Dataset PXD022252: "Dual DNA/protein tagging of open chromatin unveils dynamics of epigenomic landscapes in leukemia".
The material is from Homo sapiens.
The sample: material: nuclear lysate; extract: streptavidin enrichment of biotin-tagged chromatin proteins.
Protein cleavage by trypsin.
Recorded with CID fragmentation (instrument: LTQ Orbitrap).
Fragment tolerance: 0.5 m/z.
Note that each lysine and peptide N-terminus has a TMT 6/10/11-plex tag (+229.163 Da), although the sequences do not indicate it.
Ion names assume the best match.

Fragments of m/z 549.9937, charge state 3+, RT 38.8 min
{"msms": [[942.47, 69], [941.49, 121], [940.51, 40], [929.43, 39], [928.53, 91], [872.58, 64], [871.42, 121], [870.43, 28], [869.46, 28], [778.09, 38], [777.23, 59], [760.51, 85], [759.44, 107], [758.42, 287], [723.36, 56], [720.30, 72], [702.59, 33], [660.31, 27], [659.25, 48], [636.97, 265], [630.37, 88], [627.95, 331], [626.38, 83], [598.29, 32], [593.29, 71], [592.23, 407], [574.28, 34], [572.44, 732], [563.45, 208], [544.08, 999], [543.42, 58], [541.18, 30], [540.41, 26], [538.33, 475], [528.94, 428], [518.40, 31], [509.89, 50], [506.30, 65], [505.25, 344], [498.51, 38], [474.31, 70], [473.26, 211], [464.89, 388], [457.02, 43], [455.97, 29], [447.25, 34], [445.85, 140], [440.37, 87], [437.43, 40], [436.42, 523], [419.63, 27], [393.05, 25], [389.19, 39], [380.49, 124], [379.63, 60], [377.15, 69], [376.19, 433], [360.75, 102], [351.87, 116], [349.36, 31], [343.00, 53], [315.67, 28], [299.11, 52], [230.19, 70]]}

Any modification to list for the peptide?
None.

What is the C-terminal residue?
K = lysine.

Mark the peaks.
y4++ 360.75 | y1 376.19 | y1 iso1 377.15 | b5++ 379.63 | y5++ 389.19 | b6++ 436.42 | y6++ 445.85 | b7++ 464.89 | y2 505.25 | y2 iso1 506.30 | y7++ 509.89 | b8++ 528.94 | prec-H2O+++ 544.08 | b9-H2O++ 563.45 | b9++ 572.44 | y3-H2O 574.28 | y3 592.23 | y3 iso1 593.29 | b10-H2O++ 627.95 | b4 630.37 | b10++ 636.97 | y4 720.30 | b5 758.42 | b5 iso1 759.44 | b6 871.42 | b6 iso1 872.58 | b7 928.53 | b7 iso1 929.43

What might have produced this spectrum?
1. LSSIQLGQSEK, confident

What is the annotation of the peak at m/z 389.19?
That's y5++ at m/z 389.19, in other words the last 5 residues (GQSEK), charge 2+.

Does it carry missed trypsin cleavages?
There are none.

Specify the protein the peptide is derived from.
Tubulin monoglutamylase TTLL4 (TTLL4, Q14679), residues 469 to 479.

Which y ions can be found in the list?
y1, y2, y3, y4, y5, y6 and y7.